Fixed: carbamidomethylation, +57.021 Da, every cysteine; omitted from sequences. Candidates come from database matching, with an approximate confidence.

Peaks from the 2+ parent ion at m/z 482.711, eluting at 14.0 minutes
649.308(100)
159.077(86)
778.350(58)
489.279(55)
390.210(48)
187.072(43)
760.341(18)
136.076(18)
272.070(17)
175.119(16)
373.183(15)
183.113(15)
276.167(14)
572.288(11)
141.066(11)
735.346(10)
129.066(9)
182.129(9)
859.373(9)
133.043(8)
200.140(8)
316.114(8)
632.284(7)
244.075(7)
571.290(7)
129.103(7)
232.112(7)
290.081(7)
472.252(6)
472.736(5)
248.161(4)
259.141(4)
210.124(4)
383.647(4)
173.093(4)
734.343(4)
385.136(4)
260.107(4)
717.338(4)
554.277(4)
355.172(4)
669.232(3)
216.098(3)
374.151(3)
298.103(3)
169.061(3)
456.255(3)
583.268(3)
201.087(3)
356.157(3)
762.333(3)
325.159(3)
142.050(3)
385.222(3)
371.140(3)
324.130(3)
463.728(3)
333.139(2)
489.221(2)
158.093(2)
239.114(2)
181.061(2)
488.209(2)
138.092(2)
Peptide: DAECVNTR
Match probability: 99%
Formula: C36H61N13O16S
Monoisotopic mass: 963.4080 Da
Share of listed intensity explained: 74%
Cleavages seen: 6 of 7
Protein: Latent-transforming growth factor beta-binding protein 2 (LTBP2, Q14767)
Residues the ladder does not order: D1-A2
Identified fragments: 133.043 (immonium C(cam)), 158.093 (y1-NH3), 159.077 (a2), 169.061 (b2-H2O), 173.093 (int(AE-CO)), 175.119 (y1), 187.072 (b2), 201.087 (int(AE)), 216.098 (int(NT)), 232.112 (int(CV-CO)), 259.141 (y2-NH3), 260.107 (int(CV)), 272.070 (int(EC-H2O)), 276.167 (y2), 290.081 (int(EC)), 298.103 (b3-H2O), 316.114 (b3), 325.159 (y5++), 373.183 (y3-NH3), 374.151 (int(CVN)), 390.210 (y3), 472.252 (y4-NH3), 489.279 (y4), 632.284 (y5-NH3), 649.308 (y5), 760.341 (y6-H2O), 778.350 (y6)

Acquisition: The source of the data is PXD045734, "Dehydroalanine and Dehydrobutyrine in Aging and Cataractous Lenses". The sample is from Homo sapiens. Sample details: material: lens fiber cells; extract: urea-insoluble fraction. The sample was digested using trypsin. Instrument: Q Exactive; fragmentation: HCD.